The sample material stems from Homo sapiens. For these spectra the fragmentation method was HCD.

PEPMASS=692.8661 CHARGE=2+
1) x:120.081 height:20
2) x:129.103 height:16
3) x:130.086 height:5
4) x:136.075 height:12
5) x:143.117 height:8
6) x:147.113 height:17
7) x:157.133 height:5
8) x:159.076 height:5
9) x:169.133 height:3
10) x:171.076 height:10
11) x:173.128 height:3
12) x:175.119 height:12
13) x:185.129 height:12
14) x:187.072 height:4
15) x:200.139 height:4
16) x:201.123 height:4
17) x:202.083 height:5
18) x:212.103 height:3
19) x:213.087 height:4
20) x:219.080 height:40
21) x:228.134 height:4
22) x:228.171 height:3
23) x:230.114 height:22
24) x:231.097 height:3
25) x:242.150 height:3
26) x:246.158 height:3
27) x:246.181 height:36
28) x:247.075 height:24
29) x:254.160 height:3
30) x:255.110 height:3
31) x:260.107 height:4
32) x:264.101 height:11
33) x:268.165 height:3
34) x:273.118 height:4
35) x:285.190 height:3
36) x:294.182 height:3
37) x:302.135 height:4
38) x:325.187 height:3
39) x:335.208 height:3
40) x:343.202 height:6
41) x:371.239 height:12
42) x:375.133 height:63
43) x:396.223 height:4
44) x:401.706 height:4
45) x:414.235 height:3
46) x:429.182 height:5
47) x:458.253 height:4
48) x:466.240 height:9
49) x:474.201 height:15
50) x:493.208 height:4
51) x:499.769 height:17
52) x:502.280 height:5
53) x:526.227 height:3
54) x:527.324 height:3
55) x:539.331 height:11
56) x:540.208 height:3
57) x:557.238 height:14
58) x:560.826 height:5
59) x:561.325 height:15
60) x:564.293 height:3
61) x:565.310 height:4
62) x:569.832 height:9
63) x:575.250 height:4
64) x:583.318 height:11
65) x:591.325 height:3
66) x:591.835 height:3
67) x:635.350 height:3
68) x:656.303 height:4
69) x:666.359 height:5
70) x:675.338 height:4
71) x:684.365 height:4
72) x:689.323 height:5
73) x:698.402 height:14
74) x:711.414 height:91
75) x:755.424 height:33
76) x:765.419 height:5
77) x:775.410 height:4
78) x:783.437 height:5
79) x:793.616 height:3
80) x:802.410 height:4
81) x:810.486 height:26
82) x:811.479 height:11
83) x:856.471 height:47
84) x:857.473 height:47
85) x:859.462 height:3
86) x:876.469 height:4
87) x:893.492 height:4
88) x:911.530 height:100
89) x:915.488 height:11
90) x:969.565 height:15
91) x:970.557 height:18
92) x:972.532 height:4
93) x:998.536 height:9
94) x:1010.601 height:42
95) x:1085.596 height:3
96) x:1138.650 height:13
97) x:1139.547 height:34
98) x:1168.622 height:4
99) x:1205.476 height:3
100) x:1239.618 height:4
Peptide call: DMQVTVPRPDVK
Est. probability: 99%
Next best: none close
Modified residues: none; Formula: C59H101N17O19S; Monoisotopic mass: 1383.7180 Da; Bond coverage: 8 of 11; Precursor neutral mass: 1383.718 Da; Residues whose order the peaks leave open: P7-D10
Peak labels: 147.113 is y1 +K; 246.181 is y2 +V; 711.414 is y6; 810.486 is y7 +V; 911.530 is y8 +T; 1010.601 is y9 +V; 1138.650 is y10 +Q; 569.832 is y10(2+); 635.350 is y11(2+) +M; 247.075 is b2 +DM; 375.133 is b3 +Q; 474.201 is b4 +V; 575.250 is b5 +T; 1139.547 is b10; 129.103 is y1-H2O; 130.086 is y1-NH3; 228.171 is y2-H2O; 343.202 is y3-H2O; 560.826 is y10-H2O(2+); 561.325 is y10-NH3(2+); 557.238 is b5-H2O; 656.303 is b6-H2O; 219.080 is a2; 173.128 is int. VT-CO; 200.139 is int. QV-CO; 201.123 is int. VT; 213.087 is int. PD; 228.134 is int. QV; 254.160 is int. PR; 260.107 is int. MQ; 466.240 is int. PRPD; 565.310 is int. PRPDV